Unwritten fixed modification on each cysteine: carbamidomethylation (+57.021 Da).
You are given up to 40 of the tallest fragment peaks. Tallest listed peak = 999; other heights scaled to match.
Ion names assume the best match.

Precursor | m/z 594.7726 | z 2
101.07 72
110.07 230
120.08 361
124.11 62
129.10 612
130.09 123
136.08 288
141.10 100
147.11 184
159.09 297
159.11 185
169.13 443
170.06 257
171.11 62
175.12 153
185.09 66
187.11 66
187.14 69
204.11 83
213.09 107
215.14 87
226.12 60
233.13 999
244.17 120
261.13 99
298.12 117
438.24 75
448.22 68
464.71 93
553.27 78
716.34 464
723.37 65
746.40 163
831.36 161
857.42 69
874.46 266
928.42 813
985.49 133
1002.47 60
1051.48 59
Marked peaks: {"233.13": "a2", "928.42": "y7", "716.34": "y5", "136.08": "imm(Y)", "831.36": "y6", "175.12": "y1", "261.13": "b2", "464.71": "y7 2+", "553.27": "y4"}
Peptide: M(ox)LPDYYNTR (prob. 99%)
Molecular formula: C52H77N13O17S
Monoisotopic mass: 1187.5281 Da
Intensity explained: 40%
Backbone bonds with an ion: 5 of 8
Precursor neutral mass: 1187.531 Da
Order not fixed by the main ion series: M1-L2, Y6-T8

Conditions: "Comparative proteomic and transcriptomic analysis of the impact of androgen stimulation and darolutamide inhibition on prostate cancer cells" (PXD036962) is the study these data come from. In terms of species, the sample is from Homo sapiens. Recorded for this sample: strain: VCaP; material: prostate cancer cell line. Digestion: trypsin. Instrument and fragmentation method: Q Exactive Plus, HCD.